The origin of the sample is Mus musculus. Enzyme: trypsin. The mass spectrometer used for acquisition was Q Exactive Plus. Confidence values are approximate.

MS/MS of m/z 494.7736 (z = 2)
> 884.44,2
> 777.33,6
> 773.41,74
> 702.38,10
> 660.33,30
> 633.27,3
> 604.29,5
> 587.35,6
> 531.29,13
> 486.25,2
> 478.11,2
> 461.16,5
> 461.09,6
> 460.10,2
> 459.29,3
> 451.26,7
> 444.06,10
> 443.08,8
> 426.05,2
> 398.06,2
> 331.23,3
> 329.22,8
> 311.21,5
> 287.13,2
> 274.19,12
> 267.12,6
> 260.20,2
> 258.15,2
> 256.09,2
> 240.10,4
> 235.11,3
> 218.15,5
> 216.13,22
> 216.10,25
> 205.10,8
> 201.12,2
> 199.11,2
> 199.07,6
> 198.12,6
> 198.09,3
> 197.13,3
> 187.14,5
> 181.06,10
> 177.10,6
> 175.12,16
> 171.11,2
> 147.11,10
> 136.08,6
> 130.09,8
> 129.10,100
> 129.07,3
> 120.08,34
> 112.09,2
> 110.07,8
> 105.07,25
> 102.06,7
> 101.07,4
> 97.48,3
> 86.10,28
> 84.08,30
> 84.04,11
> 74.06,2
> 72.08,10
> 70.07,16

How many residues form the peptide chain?
Its length is 8 residues.

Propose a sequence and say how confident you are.
1. SKLEQEVR: 0.99

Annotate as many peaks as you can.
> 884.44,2 [n/a]
> 777.33,6 [n/a]
> 773.41,74 [y6]
> 702.38,10 [n/a]
> 660.33,30 [y5]
> 633.27,3 [n/a]
> 604.29,5 [n/a]
> 587.35,6 [n/a]
> 531.29,13 [y4]
> 486.25,2 [n/a]
> 478.11,2 [n/a]
> 461.16,5 [n/a]
> 461.09,6 [n/a]
> 460.10,2 [n/a]
> 459.29,3 [n/a]
> 451.26,7 [y7 2+]
> 444.06,10 [n/a]
> 443.08,8 [n/a]
> 426.05,2 [n/a]
> 398.06,2 [n/a]
> 331.23,3 [n/a]
> 329.22,8 [b3]
> 311.21,5 [b3-H2O]
> 287.13,2 [n/a]
> 274.19,12 [y2]
> 267.12,6 [n/a]
> 260.20,2 [n/a]
> 258.15,2 [n/a]
> 256.09,2 [n/a]
> 240.10,4 [n/a]
> 235.11,3 [n/a]
> 218.15,5 [n/a]
> 216.13,22 [b2]
> 216.10,25 [n/a]
> 205.10,8 [n/a]
> 201.12,2 [n/a]
> 199.11,2 [b2-NH3]
> 199.07,6 [n/a]
> 198.12,6 [b2-H2O]
> 198.09,3 [n/a]
> 197.13,3 [n/a]
> 187.14,5 [n/a]
> 181.06,10 [n/a]
> 177.10,6 [n/a]
> 175.12,16 [y1]
> 171.11,2 [n/a]
> 147.11,10 [n/a]
> 136.08,6 [n/a]
> 130.09,8 [n/a]
> 129.10,100 [n/a]
> 129.07,3 [n/a]
> 120.08,34 [n/a]
> 112.09,2 [imm R-NH3]
> 110.07,8 [n/a]
> 105.07,25 [n/a]
> 102.06,7 [imm E]
> 101.07,4 [imm Q]
> 97.48,3 [n/a]
> 86.10,28 [imm L/I]
> 84.08,30 [imm K-NH3]
> 84.04,11 [imm E-H2O]
> 74.06,2 [n/a]
> 72.08,10 [imm V]
> 70.07,16 [n/a]

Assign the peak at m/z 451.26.
The ion y7 2+ gives the peak at m/z 451.26; it corresponds to the last 7 residues (KLEQEVR), charge 2+.

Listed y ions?
y1, y2, y4, y5, y6 and y7.